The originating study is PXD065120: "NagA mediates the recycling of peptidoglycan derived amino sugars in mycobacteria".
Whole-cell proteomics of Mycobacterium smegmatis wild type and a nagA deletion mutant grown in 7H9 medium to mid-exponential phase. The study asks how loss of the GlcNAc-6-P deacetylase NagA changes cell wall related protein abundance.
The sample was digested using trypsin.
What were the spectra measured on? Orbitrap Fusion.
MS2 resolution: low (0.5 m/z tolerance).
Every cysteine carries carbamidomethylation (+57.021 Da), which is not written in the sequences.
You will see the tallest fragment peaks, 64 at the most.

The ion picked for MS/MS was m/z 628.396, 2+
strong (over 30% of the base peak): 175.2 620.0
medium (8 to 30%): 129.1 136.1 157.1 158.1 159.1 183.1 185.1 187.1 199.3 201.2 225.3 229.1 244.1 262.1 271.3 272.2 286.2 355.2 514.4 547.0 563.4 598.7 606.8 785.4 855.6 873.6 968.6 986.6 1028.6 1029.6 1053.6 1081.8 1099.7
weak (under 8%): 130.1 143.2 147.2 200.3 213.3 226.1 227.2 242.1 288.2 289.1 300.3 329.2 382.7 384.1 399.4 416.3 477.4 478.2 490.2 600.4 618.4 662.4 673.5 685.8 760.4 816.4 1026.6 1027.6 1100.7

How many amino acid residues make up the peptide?
12 residues long.

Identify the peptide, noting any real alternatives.
1. RLLGSVTAGLIR, probability 99%

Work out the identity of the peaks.
- 129.1: a1
- 157.1: y1-H2O
- 175.2: y1
- 242.1: a2
- 271.3: y2-NH3
- 288.2: y2
- 355.2: a3
- 816.4: y8
- 855.6: b9
- 873.6: y9
- 968.6: b10
- 986.6: y10
- 1081.8: b11
- 1099.7: y11
- 1100.7: y11 isotope

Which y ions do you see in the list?
y1, y2, y8, y9, y10 and y11.

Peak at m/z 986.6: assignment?
At m/z 986.6: y10, corresponding to the last 10 residues (LGSVTAGLIR), charge 1+.

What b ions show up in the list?
b9, b10 and b11.

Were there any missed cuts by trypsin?
The enzyme failed to cut after R1, giving a count of 1.